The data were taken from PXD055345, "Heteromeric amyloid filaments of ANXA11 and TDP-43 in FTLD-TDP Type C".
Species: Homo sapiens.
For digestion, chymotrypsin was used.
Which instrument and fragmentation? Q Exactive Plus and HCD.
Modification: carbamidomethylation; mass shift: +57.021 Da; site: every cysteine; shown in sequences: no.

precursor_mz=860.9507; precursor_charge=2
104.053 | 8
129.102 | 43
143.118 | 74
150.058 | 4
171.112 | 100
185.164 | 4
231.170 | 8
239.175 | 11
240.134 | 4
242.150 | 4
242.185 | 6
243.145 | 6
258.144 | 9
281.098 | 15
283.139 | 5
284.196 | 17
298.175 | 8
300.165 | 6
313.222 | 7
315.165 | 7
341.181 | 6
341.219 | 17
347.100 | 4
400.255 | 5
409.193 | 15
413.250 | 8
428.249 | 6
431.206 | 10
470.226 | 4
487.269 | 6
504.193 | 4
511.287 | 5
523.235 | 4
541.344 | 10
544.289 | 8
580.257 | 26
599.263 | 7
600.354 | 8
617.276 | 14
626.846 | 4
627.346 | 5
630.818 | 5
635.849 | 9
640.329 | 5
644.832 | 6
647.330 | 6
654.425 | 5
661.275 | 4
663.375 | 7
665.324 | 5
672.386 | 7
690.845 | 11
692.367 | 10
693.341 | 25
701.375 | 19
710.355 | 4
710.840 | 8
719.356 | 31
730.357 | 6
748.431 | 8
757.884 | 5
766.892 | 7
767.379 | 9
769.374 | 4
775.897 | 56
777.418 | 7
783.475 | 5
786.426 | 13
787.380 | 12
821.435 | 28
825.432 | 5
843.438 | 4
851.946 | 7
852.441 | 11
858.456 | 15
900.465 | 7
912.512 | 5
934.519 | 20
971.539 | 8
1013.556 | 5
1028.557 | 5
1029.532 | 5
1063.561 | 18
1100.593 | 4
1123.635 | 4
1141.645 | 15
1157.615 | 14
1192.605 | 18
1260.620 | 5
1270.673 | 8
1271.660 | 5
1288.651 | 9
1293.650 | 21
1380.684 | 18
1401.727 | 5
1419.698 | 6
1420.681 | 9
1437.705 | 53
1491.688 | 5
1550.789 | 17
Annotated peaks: immonium M at 104.053 | a2 at 143.118 | y1 at 150.058 | b2 at 171.112 | int IGS-H2O at 240.134 | int LK at 242.185 | int NK at 243.145 | int IGS at 258.144 | y2 at 281.098 | b3 at 284.196 | int GNK at 300.165 | a4 at 313.222 | b4 at 341.219 | a5 at 400.255 | y3 at 409.193 | int KIGN at 413.250 | b5 at 428.249 | int GNKM at 431.206 | b6-H2O at 511.287 | y4 at 523.235 | y5 at 580.257 | b7-H2O at 640.329 | y11++ at 647.330 | y12++ at 690.845 | y6 at 693.341 | y13-H2O++ at 710.355 | y13-NH3++ at 710.840 | y13++ at 719.356 | y14-H2O++ at 766.892 | y14-NH3++ at 767.379 | b8-H2O at 769.374 | y14++ at 775.897 | b15-H2O++ at 777.418 | b15++ at 786.426 | b8 at 787.380 | y7 at 821.435 | y15++ at 825.432 | prec-H2O++ at 851.946 | prec-NH3++ at 852.441 | b9 at 900.465 | y8 at 934.519 | b10 at 1028.557 | y9 at 1063.561 | b11-H2O at 1123.635 | b11 at 1141.645 | y10 at 1192.605 | y11 at 1293.650 | y12 at 1380.684 | y13-H2O at 1419.698 | y13-NH3 at 1420.681 | y13 at 1437.705 | y14 at 1550.789
Likeliest peptide: AVIGSTEELKIGNKMM
Conf.: 0.99
Modified residues: none; Elemental formula: C73H129N19O24S2; Theoretical neutral mass: 1719.8899 Da; Precursor error: -1.8 ppm; Explained intensity: 69%; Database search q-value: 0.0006; Species: Homo sapiens; Measured neutral mass: 1719.887 Da; Residues the ladder does not order: none